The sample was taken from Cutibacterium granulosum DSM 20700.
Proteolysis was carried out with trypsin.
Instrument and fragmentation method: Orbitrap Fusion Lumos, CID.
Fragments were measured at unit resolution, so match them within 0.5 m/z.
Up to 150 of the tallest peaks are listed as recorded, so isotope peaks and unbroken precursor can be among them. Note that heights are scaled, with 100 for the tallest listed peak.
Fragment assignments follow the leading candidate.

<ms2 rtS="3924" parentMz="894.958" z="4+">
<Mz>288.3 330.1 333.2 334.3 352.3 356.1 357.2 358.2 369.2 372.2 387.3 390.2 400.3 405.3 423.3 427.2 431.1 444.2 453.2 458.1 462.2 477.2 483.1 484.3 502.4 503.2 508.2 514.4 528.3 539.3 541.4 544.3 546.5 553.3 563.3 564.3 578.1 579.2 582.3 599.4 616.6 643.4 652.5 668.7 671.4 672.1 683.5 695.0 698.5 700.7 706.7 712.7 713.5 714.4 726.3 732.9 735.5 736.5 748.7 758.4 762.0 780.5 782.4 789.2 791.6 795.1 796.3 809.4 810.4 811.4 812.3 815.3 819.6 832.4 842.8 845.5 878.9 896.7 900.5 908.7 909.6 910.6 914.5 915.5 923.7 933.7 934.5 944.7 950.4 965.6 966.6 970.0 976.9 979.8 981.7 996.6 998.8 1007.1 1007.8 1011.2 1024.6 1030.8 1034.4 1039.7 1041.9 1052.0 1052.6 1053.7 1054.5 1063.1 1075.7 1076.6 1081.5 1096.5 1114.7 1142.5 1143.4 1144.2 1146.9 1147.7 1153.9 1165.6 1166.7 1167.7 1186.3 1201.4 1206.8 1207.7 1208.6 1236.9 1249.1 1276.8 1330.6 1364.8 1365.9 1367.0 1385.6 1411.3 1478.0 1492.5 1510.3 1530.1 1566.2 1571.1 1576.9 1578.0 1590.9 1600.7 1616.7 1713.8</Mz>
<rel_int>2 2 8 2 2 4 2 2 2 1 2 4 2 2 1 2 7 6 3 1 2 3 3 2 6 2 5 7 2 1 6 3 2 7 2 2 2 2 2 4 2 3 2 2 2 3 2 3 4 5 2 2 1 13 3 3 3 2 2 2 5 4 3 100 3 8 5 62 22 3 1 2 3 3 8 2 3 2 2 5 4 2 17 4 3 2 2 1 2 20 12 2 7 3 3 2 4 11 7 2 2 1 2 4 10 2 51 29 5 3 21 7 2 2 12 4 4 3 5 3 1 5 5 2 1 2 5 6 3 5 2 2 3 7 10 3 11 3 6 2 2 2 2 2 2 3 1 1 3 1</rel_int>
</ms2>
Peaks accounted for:
- y2+ +WK, 333.2
- y3+ +E, 462.2
- y4+ +H, 599.4
- y6+ +PI, 809.4
- y8+ +GV, 965.6
- y9+ +S, 1052.6
- y10+ +I, 1165.6
- y12+ +AQ, 1364.8
- y30+++, 1114.7
- b15+, 1616.7
- b18++ +PLW, 1007.1
- b21++ +SIA, 1142.5
- b22++ +Q, 1206.8
- b23+++ +I, 842.8
- y3-H2O+, 444.2
- y4-NH3+, 582.3
- b5-H2O+, 528.3
- b19-H2O++ or b19-NH3++, 1041.9
- y6+ isotope, 810.4
- y8+ isotope, 966.6
- y9+ isotope, 1053.7
Proposed peptide: HVHATIVGEHGDSEFPLWSIAQISGVPIHEWK - secure
Theoretical neutral mass: 3575.7950 Da
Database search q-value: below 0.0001
Protein's organism: Cutibacterium granulosum
Observed mass: 3575.803 Da
Order not fixed by the main ion series: H1-V2, H3-F15, P16-W18, S19-I20, G25-V26, P27-I28, W31-K32